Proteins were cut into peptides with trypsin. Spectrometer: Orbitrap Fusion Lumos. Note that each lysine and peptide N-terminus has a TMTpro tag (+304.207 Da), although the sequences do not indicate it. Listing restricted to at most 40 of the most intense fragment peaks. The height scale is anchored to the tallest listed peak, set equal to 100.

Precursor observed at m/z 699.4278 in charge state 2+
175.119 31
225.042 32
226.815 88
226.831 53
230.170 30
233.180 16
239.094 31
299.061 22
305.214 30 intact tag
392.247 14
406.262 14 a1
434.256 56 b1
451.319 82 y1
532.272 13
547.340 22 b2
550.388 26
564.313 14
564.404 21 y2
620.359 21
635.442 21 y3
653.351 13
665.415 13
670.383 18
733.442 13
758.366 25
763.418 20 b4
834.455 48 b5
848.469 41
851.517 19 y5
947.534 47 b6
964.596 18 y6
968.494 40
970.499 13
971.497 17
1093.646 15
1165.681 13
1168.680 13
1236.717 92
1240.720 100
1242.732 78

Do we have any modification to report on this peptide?
Nope.

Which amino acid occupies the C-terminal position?
K, that is, lysine.

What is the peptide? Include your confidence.
EISEALK (confidence 0.98)

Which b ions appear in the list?
b1, b2, b4, b5 and b6.

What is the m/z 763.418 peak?
Ion: b4. m/z: 763.418. Corresponds to the first 4 residues (EISE), charge 1+.